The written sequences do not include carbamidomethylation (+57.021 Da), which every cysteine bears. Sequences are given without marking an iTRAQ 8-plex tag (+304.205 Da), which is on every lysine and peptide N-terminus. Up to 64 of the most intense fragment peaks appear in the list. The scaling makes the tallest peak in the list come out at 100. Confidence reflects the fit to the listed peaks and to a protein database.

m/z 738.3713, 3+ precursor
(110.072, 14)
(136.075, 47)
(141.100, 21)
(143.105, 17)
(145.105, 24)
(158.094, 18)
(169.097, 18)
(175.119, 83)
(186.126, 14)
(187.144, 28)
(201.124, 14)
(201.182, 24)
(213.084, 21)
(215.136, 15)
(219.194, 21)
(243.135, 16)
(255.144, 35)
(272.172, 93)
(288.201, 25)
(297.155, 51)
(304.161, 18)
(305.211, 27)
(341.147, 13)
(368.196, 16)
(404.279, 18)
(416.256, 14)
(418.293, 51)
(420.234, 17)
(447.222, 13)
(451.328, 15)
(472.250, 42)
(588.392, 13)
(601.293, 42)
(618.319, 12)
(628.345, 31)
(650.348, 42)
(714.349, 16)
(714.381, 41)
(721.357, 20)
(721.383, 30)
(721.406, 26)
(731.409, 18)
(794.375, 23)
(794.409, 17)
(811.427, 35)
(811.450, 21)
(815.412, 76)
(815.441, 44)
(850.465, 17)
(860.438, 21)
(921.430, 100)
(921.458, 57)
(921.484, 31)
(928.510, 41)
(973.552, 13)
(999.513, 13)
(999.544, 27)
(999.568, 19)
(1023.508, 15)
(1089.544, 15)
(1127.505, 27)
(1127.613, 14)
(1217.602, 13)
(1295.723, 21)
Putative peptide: DGFTSEGEILEISDIQR
Chance of being right: 0.90
PTMs: only the fixed ones; Calculated monoisotopic mass: 2212.1166 Da; Precursor error: -11.1 ppm; Protein: Ig-like domain-containing protein (IGLON5, A0ABI7Y746); Location: 171-187; Protein's organism: Felis catus; Order not fixed by the main ion series: G2-E8, S13-D14, I15-Q16
Peak labels: y(1) = 175.119; y(3) = 416.256; y(5) = 618.319; y(6) = 731.409; y(7) = 860.438; b(1) = 420.234; b(8) = 1127.505; y(1)-NH3 = 158.094; y(5)-NH3 = 601.293; y(6)-NH3 = 714.381; b(5)-H2O = 794.409; cleaved tag = 305.211

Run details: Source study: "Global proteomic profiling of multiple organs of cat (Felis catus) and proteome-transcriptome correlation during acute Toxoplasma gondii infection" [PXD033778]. Origin (species): Felis catus. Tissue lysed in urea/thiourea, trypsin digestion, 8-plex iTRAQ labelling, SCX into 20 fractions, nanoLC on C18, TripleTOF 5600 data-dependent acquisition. Experimental condition: time: 7 days post-infection. The digesting enzyme was trypsin. The peptides were measured on TripleTOF 5600.